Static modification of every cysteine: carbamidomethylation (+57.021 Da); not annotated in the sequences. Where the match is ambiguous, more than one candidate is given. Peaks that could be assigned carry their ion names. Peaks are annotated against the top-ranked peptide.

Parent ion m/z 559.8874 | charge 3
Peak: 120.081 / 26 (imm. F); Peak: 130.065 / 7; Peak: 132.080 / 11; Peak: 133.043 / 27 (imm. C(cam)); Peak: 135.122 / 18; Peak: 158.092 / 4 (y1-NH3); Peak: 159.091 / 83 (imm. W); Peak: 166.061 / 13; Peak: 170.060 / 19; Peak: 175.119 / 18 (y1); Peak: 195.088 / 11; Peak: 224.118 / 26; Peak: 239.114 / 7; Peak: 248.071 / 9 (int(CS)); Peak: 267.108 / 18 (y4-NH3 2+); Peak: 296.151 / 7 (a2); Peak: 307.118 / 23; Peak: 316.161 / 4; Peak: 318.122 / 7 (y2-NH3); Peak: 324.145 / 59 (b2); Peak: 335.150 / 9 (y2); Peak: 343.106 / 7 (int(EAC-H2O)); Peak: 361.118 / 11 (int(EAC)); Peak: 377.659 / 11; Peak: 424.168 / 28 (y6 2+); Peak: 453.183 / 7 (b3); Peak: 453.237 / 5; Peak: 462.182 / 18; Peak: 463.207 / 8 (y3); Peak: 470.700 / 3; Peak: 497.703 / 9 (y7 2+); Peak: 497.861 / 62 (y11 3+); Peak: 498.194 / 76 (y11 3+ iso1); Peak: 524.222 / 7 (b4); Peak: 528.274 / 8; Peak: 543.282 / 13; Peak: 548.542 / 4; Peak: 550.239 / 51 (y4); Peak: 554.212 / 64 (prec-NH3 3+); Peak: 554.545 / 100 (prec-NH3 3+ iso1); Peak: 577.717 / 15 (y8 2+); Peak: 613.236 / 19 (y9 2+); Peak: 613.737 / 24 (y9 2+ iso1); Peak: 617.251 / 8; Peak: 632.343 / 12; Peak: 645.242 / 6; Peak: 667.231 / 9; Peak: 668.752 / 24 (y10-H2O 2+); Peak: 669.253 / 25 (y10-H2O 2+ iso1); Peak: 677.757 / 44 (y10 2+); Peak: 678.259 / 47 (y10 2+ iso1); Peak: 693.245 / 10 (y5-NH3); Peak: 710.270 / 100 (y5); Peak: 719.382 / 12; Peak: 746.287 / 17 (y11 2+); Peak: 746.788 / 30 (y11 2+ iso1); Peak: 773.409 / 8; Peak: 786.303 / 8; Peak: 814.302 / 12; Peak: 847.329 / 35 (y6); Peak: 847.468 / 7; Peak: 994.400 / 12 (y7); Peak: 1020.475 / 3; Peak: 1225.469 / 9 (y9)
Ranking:
1. WHEACFHCSQCR - firm
Modified residues: only the fixed ones | Formula: C69H96N24O20S3 | Calculated monoisotopic mass: 1676.6395 Da | Mass error: +0.5 ppm | Bond coverage: 11 of 11 | From protein: Four and a half LIM domains protein 2 (FHL2, Q14192) | Position in protein: 61-72 | Protein's organism: Homo sapiens | Observed mass: 1676.640 Da

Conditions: Sample from Homo sapiens. Experimental condition: strain: HCA2-hTert; material: primary fibroblasts; genotype: ATG7 knockout; treatment: heavy SILAC labeling (13C6 Arg, 13C6 Lys); time: 4 days of labeling; medium: SILAC MEM with 15% dialyzed FBS; setting: confluent quiescent culture. Precursor fragmentation: HCD.